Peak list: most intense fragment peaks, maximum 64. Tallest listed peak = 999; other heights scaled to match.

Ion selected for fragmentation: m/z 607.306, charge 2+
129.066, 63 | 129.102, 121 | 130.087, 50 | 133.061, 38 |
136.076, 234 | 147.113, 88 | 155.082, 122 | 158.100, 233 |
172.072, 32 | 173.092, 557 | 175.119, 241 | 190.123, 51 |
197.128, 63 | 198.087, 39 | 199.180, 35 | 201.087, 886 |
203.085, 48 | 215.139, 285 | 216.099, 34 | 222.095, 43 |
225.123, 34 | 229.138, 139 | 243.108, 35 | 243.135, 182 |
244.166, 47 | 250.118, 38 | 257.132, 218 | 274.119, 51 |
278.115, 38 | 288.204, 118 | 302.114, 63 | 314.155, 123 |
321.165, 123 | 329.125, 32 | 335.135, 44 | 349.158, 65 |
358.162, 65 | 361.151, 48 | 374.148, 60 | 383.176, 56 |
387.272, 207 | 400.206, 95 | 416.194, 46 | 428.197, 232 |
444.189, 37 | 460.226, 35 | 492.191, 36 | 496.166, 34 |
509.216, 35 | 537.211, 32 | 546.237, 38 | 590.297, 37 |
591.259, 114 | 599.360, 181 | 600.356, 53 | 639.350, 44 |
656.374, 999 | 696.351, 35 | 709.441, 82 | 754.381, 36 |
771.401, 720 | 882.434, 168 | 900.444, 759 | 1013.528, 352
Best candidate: AEIEDGPDVLR
How sure: 99%
Theoretical neutral mass: 1212.5986 Da
Matched intensity: 62%
Bond coverage: 7 of 10
Precursor neutral mass: 1212.597 Da
Residues the ladder does not order: A1-E2, G6-D8
Peak identities: 155.082 -> GP internal | 173.092 -> a(2)+ | 175.119 -> y(1)+ | 201.087 -> b(2)+ | 215.139 -> EI-CO internal | 225.123 -> EI-H2O internal | 243.135 -> EI internal | 288.204 -> y(2)+ | 358.162 -> IED internal | 387.272 -> y(3)+ | 639.350 -> y(6)-NH3+ | 656.374 -> y(6)+ | 754.381 -> y(7)-NH3+ | 771.401 -> y(7)+ | 882.434 -> y(8)-H2O+ | 900.444 -> y(8)+ | 1013.528 -> y(9)+

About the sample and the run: Sampled organism(s): Bombyx mori. The sample: material: whole animal; time: egg, freshly laid (white); stage: egg. Digest: trypsin. Mass spectrometer Orbitrap Exploris 480, fragmentation HCD.